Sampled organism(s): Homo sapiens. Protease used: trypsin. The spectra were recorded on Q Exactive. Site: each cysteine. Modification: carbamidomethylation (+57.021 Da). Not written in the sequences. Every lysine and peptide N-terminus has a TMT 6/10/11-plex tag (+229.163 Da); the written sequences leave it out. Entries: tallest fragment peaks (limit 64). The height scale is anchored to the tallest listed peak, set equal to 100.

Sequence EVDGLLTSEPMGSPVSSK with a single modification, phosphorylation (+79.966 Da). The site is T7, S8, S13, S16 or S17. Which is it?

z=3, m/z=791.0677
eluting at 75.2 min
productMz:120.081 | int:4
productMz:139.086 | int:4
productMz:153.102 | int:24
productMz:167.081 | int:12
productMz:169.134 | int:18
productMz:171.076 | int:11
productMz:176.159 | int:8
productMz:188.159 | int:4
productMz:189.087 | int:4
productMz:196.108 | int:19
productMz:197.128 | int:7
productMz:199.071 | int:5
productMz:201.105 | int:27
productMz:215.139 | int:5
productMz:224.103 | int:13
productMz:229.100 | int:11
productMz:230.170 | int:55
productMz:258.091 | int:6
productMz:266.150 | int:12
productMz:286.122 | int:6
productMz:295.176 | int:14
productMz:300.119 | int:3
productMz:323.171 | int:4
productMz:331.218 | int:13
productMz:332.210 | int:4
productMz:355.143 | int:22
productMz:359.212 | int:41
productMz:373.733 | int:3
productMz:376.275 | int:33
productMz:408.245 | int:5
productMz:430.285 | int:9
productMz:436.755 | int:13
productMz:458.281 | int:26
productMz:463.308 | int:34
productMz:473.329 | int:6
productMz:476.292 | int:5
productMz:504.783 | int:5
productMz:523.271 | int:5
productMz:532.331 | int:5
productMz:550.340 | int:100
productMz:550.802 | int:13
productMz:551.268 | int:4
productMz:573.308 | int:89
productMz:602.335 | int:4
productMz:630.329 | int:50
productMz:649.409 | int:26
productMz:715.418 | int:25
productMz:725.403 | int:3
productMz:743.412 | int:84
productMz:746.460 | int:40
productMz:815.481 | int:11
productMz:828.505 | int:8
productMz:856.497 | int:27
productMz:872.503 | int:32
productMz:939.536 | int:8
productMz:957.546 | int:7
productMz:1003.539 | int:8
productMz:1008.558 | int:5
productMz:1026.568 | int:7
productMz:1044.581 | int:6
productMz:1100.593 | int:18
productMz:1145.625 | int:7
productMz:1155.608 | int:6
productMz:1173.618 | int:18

The location is S13: EVDGLLTSEPMGS[Phospho]PVSSK. Ion evidence (y3 at 550.340, y4 at 649.409 and y5 at 746.460) fits S13, not S16. What is seen for y2 at 463.308, y3 at 550.340 and y5 at 746.460 fits S13 and does not fit S17. A fit to y8++ at 551.268, b8 at 1044.581 and b9 at 1173.618 is obtained with S13 and not with S8.

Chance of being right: 99%
Matched peaks: internal PV-CO 169.13; internal TS-H2O 171.08; internal TS 189.09; internal PV 197.13; internal PM-CO 201.11; internal LT 215.14; internal PM 229.10; tag ion 230.17; internal PMG 286.12; a1 331.22; b1 359.21; y5++ 373.73; y1 376.28; y6-H3PO4++ 408.25; a2 430.29; y7-H3PO4++ 436.76; b2 458.28; y2 463.31; y3-H2O 532.33; y3 550.34; y9-H3PO4++ 550.80; y8++ 551.27; b3 573.31; a4 602.34; b4 630.33; y4 649.41; a5 715.42; b5-H2O 725.40; b5 743.41; y5 746.46; y6-H3PO4 815.48; a6 828.51; b6 856.50; y7-H3PO4 872.50; b7-H2O 939.54; b7 957.55; y8-H3PO4 1003.54; b8-H2O 1026.57; b8 1044.58; y9-H3PO4 1100.59; a9 1145.63; b9-H2O 1155.61; b9 1173.62